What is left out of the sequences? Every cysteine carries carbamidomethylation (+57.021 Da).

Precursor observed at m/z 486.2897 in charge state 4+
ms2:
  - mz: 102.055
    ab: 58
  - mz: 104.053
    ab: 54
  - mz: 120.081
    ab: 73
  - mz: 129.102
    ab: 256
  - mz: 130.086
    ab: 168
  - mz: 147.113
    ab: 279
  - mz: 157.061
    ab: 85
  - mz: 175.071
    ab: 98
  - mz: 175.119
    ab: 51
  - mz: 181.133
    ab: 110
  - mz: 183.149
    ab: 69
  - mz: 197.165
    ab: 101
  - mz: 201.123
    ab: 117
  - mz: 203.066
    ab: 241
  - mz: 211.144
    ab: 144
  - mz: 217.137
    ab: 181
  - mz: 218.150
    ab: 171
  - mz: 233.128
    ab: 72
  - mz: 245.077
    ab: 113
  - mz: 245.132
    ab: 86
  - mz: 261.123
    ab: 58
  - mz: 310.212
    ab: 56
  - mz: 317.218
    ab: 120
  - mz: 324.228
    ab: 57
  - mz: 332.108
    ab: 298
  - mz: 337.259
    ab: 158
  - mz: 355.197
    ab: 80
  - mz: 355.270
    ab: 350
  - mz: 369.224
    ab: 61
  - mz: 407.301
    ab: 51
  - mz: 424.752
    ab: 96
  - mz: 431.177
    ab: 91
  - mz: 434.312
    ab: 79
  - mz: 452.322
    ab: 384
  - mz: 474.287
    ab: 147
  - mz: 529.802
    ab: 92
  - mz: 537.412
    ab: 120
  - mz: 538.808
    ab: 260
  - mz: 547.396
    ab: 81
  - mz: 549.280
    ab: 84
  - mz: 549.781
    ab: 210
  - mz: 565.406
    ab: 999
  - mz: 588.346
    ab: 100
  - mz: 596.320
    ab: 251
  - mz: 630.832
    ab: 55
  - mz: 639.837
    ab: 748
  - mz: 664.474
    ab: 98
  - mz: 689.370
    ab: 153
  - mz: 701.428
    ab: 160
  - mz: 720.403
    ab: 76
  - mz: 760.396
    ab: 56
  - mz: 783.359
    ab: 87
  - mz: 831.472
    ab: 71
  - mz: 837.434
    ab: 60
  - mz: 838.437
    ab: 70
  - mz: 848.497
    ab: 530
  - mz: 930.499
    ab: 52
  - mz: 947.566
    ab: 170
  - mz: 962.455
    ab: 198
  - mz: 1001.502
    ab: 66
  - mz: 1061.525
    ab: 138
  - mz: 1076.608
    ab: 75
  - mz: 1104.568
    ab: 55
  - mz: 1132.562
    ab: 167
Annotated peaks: imm. E 102.055, imm. F 120.081, y1-H2O 129.102, y1-NH3 130.086, y1 147.113, SD-CO internal 175.071, LP-CO internal 183.149, y2-NH3 201.123, SD internal 203.066, LP internal 211.144, y2 218.150, DE internal 245.077, PLV internal 310.212, y3 317.218, b6-NH3^2 324.228, SDE internal 332.108, b3-H2O 337.259, b3 355.270, y7^2 424.752, VSDE internal 431.177, b4-H2O 434.312, b4 452.322, y8^2 474.287, y9-H2O^2 529.802, a5 537.412, y9^2 538.808, b5-H2O 547.396, b5 565.406, y5 588.346, y10^2 596.320, y11-H2O^2 630.832, y11^2 639.837, b6 664.474, y12^2 689.370, y6 701.428, y7-NH3 831.472, y7 848.497, y8 947.566, y9 1076.608
Best match: KLLPLVSDEVFIRDVAK
Confidence: confident, 99%
Modified residues: none
Monoisotopic mass: 1941.1299 Da
Explained intensity: 77%
Backbone bonds with an ion: 13 of 16
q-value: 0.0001
Species: Homo sapiens
Observed mass: 1941.130 Da
Residues whose order the peaks leave open: K1-L3, R13-D14

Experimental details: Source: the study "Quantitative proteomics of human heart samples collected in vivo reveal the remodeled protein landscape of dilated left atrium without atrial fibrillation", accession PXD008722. Taxon: Homo sapiens. Sample details: material: right atrium biopsy; clinical group: mitral valve regurgitation; fraction: 5. Proteins were proteolysed with trypsin. Setup: Q Exactive, HCD.